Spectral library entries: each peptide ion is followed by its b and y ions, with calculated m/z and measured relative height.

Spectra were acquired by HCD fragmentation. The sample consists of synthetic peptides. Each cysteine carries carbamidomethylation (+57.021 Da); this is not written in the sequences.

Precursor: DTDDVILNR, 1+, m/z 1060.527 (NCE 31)
175.119: 32.0 <y1>
289.162: 11.0 <y2>
402.246: 8.0 <y3>
447.136: 25.0 <b4>
546.204: 38.0 <b5>
614.398: 100.0 <y5>
659.288: 21.0 <b6>
729.425: 69.0 <y6>
945.500: 63.0 <y8>

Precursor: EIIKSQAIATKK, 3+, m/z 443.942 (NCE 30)
147.113: 46.0 <y1>
224.150: 6.0 <y4²⁺>
243.134: 5.0 <b2>
275.208: 15.0 <y2>
280.692: 10.0 <y5²⁺>
316.211: 3.0 <y6²⁺>
376.255: 17.0 <y3>
423.756: 6.0 <y8²⁺>
447.293: 100.0 <y4>
487.803: 38.0 <y9²⁺>
528.308: 12.0 <b10²⁺>
544.345: 45.0 <y10²⁺>
560.377: 32.0 <y5>
600.887: 4.0 <y11²⁺>
631.414: 22.0 <y6>
770.441: 4.0 <b7>
846.504: 22.0 <y8>

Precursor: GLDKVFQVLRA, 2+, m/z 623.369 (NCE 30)
171.113: 11.0 <b2>
246.156: 8.0 <y2>
286.140: 9.0 <b3>
359.240: 9.0 <y3>
414.235: 10.0 <b4>
458.309: 11.0 <y4>
480.803: 21.0 <y8²⁺>
513.303: 36.0 <b5>
538.317: 23.0 <y9²⁺>
578.846: 9.0 <b10²⁺>
586.367: 20.0 <y5>
594.859: 3.0 <y10²⁺>
660.372: 7.0 <b6>
733.436: 100.0 <y6>
788.430: 2.0 <b7>
832.504: 57.0 <y7>
887.499: 2.0 <b8>
960.599: 8.0 <y8>
1000.583: 3.0 <b9>
1075.626: 12.0 <y9>

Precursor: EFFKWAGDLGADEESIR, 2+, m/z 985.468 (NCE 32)
175.119: 17.0 <y1>
277.118: 43.0 <b2>
288.203: 3.0 <y2>
375.235: 10.0 <y3>
424.187: 10.0 <b3>
504.278: 9.0 <y4>
552.282: 5.0 <b4>
633.320: 31.0 <y5>
738.361: 16.0 <b5>
748.347: 5.0 <y6>
773.878: 21.0 <y14²⁺>
809.398: 10.0 <b6>
819.384: 6.0 <y7>
847.413: 5.0 <y15²⁺>
866.420: 2.0 <b7>
876.406: 28.0 <y8>
920.947: 4.0 <y16²⁺>
981.446: 3.0 <b8>
989.490: 53.0 <y9>
1104.517: 13.0 <y10>
1161.538: 67.0 <y11>
1232.575: 100.0 <y12>
1418.655: 90.0 <y13>
1546.750: 7.0 <y14>
1693.818: 2.0 <y15>

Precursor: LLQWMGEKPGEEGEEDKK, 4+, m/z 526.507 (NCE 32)
138.108: 4.5 <y2²⁺>
147.113: 28.4 <y1>
227.175: 36.4 <b2>
275.208: 43.2 <y2>
353.174: 10.2 <y6²⁺>
355.234: 13.6 <b3>
390.235: 5.7 <y3>
415.870: 2.3 <y11³⁺>
417.696: 3.4 <y7²⁺>
477.891: 5.7 <y13³⁺>
519.277: 13.6 <y4>
559.254: 30.7 <y10²⁺>
583.598: 2.3 <y15³⁺>
623.302: 25.0 <y11²⁺>
626.284: 6.8 <y16³⁺>
648.320: 5.7 <y5>
663.979: 10.2 <y17³⁺>
687.823: 6.8 <y12²⁺>
705.341: 21.6 <y6>
716.334: 100.0 <y13²⁺>
781.854: 65.9 <y14²⁺>
834.384: 8.0 <y7>
874.893: 39.8 <y15²⁺>
1020.448: 3.4 <y9>
1117.501: 37.5 <y10>
1431.660: 2.3 <y13>

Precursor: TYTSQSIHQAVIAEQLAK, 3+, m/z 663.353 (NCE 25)
147.113: 1.0 <y1>
218.150: 2.0 <y2>
265.118: 18.0 <b2>
366.166: 3.0 <b3>
386.732: 1.0 <y7²⁺>
459.293: 1.0 <y4>
523.749: 1.0 <b9²⁺>
559.267: 5.0 <b10²⁺>
588.335: 2.0 <y5>
604.343: 4.0 <y11²⁺>
608.801: 3.0 <b11²⁺>
659.372: 7.0 <y6>
660.885: 2.0 <y12²⁺>
704.401: 5.0 <y13²⁺>
768.431: 4.0 <y14²⁺>
772.456: 9.0 <y7>
811.947: 21.0 <y15²⁺>
862.471: 100.0 <y16²⁺>
871.525: 4.0 <y8>
942.562: 2.0 <y9>
944.002: 3.0 <y17²⁺>
1070.620: 2.0 <y10>
1117.527: 1.0 <b10>
1207.679: 2.0 <y11>
1216.596: 2.0 <b11>

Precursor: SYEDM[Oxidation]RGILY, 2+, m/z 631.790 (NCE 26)
182.081: 34.0 <y1>
251.103: 30.0 <b2>
295.165: 53.0 <y2>
380.145: 6.0 <b3>
428.169: 6.0 <b7²⁺>
484.711: 23.0 <b8²⁺>
495.172: 2.0 <b4>
506.742: 4.0 <y8²⁺>
541.253: 16.0 <b9²⁺>
588.274: 3.0 <y9²⁺>
621.372: 3.0 <y5>
768.407: 9.0 <y6>
798.309: 3.0 <b6>
855.330: 9.0 <b7>
883.434: 24.0 <y7>
968.414: 100.0 <b8>
1012.477: 56.0 <y8>
1081.498: 31.0 <b9>

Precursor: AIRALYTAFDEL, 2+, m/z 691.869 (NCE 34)
132.102: 19.0 <y1>
185.128: 3.0 <b2>
261.145: 8.0 <y2>
341.230: 13.0 <b3>
376.171: 5.0 <y3>
395.235: 13.0 <b7²⁺>
412.267: 7.0 <b4>
430.753: 4.0 <b8²⁺>
504.287: 1.0 <b9²⁺>
523.240: 3.0 <y4>
525.351: 28.0 <b5>
688.414: 42.0 <b6>
789.462: 43.0 <b7>
860.499: 100.0 <b8>
1007.567: 38.0 <b9>
1122.594: 85.0 <b10>
1198.610: 1.0 <y10>
1251.637: 17.0 <b11>

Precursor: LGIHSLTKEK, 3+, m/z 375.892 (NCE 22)
147.113: 2.0 <y1>
171.113: 3.0 <b2>
276.155: 1.0 <y2>
353.211: 2.0 <y6²⁺>
404.250: 1.0 <y3>
421.740: 17.0 <y7²⁺>
478.282: 11.0 <y8²⁺>
490.282: 2.0 <b9²⁺>
505.298: 5.0 <y4>
506.793: 100.0 <y9²⁺>
618.382: 2.0 <y5>
705.414: 6.0 <y6>

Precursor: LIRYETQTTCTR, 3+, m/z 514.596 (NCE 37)
175.119: 26.0 <y1>
227.175: 7.0 <b2>
269.126: 4.0 <y4²⁺>
276.167: 20.0 <y2>
338.195: 5.0 <b5²⁺>
383.277: 23.0 <b3>
388.719: 4.0 <b6²⁺>
436.197: 56.0 <y3>
537.245: 75.0 <y4>
546.340: 8.0 <b4>
638.293: 100.0 <y5>
658.307: 16.0 <y10²⁺>
675.382: 59.0 <b5>
684.335: 7.0 <b11²⁺>
714.849: 11.0 <y11²⁺>
766.351: 13.0 <y6>
776.430: 22.0 <b6>
867.399: 5.0 <y7>
904.489: 14.0 <b7>

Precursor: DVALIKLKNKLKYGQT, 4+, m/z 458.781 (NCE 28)
120.066: 12.0 <y1>
215.103: 20.0 <b2>
286.140: 3.0 <b3>
476.267: 1.0 <y8²⁺>
478.633: 5.0 <y12³⁺>
516.328: 11.0 <y13³⁺>
528.999: 4.0 <b14³⁺>
540.007: 100.0 <y14³⁺>
573.029: 3.0 <y15³⁺>
596.304: 2.0 <y5>
596.856: 3.0 <y10²⁺>
660.904: 8.0 <y11²⁺>
717.446: 11.0 <y12²⁺>

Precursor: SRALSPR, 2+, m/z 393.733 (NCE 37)
175.119: 48.0 <y1>
244.140: 19.0 <b2>
258.150: 2.0 <b5²⁺>
272.172: 21.0 <y2>
315.178: 14.0 <b3>
350.217: 6.0 <y6²⁺>
359.204: 32.0 <y3>
428.262: 20.0 <b4>
472.288: 40.0 <y4>
515.294: 58.0 <b5>
543.325: 100.0 <y5>
612.346: 2.0 <b6>

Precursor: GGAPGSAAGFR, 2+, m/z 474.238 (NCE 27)
186.087: 4.0 <b3>
379.209: 3.0 <y3>
381.698: 100.0 <y8²⁺>
417.217: 4.0 <y9²⁺>
450.246: 4.0 <y4>
521.283: 4.0 <y5>
608.315: 7.0 <y6>
665.337: 14.0 <y7>
762.389: 17.0 <y8>

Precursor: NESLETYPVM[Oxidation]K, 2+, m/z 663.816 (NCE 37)
147.113: 5.0 <y1>
244.093: 61.0 <b2>
294.148: 48.0 <y2>
331.125: 18.0 <b3>
393.217: 7.0 <y3>
444.209: 1.0 <b4>
490.269: 100.0 <y4>
573.251: 1.0 <b5>
653.333: 15.0 <y5>
754.380: 11.0 <y6>
883.423: 11.0 <y7>
996.507: 3.0 <y8>
1083.539: 6.0 <y9>